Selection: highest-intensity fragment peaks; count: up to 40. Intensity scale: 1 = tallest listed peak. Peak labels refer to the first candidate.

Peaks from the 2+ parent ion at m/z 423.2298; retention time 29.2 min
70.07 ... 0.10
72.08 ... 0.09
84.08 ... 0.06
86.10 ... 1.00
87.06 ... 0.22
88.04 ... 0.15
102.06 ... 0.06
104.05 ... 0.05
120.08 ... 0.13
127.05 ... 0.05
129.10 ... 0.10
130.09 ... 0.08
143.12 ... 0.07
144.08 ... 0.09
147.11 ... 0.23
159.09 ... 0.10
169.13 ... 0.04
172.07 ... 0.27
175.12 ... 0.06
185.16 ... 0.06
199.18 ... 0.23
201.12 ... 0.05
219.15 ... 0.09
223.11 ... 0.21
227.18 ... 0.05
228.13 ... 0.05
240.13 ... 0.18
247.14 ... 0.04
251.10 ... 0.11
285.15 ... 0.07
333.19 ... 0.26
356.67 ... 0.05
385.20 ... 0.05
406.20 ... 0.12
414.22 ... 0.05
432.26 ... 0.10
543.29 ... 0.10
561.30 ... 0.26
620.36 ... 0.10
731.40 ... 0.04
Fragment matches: 147.11 is y1+, 333.19 is y2+, 432.26 is y3+, 561.30 is y4+, 731.40 is y6+, 172.07 is b2+, 285.15 is b3+, 129.10 is y1-H2O+, 130.09 is y1-NH3+, 543.29 is y4-H2O+, 87.06 is a1+, 144.08 is a2+, 414.22 is prec-H2O++, 72.08 is imm. V, 84.08 is imm. K-NH3, 86.10 is imm. L/I, 102.06 is imm. E, 159.09 is imm. W
Putative peptide: NGIEVWK
Probability correct: 99%
Modified residues: none; Molecular formula: C39H60N10O11; Share of listed intensity explained: 61%; Bonds covered: 6 of 6; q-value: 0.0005

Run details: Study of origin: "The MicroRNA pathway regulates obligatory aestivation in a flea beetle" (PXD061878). The origin of the sample is Psylliodes chrysocephalus. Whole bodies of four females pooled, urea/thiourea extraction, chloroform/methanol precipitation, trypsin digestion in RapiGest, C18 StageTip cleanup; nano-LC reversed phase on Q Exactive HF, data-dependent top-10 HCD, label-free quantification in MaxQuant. Experimental condition: material: whole body, adult females (pool of 4). Cleavage enzyme: trypsin. The fragments were produced by HCD.